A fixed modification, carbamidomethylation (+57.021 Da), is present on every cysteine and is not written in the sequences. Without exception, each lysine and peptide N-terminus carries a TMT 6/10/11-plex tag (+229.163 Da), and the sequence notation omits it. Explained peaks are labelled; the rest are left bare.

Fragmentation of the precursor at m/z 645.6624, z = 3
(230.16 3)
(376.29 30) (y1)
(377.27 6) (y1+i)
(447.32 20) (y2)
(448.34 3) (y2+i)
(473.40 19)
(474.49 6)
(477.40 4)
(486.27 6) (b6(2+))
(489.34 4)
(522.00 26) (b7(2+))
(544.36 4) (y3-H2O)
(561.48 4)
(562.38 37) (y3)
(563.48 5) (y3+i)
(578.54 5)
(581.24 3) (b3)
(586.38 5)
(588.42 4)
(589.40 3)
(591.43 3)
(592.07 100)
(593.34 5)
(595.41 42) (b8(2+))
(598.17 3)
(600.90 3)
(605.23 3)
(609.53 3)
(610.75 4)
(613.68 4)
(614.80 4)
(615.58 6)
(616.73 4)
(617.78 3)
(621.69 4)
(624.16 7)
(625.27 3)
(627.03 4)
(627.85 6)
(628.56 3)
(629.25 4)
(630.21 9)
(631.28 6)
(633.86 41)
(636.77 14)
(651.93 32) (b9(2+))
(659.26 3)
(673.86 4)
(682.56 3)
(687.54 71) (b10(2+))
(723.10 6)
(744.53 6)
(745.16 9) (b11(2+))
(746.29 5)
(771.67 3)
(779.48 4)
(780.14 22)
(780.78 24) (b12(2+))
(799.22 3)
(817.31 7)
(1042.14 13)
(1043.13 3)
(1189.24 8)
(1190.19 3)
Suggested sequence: MYGCTEAFLADAK (high)
Modified residues: only the fixed ones; Monoisotopic mass: 1933.9684 Da; Mass error: -1.5 ppm; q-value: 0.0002; Protein match: MYND-type zinc finger-containing chromatin reader ZMYND8 (ZMYND8, Q9ULU4); Neutral mass: 1933.965 Da; Order taken from the database: M1-G3, C4-E6

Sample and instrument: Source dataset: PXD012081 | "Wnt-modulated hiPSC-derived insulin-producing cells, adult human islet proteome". Taxonomy: Homo sapiens. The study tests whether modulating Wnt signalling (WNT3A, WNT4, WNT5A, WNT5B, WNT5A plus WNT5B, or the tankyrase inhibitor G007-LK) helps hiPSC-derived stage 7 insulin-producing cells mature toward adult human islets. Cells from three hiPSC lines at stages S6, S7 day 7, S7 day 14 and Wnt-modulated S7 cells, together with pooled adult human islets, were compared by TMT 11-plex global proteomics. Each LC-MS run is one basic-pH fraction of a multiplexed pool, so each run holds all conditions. Recorded for this sample: run type: fraction series; material: hiPSC-derived pancreatic endocrine cells and adult pancreatic islets (mixed in TMT pool); extract: basic pH reversed-phase peptide fraction. Proteins were cut into peptides with trypsin. The measurements used Orbitrap Fusion as the mass spectrometer and CID for fragmentation. Fragment tolerance: 0.5 m/z.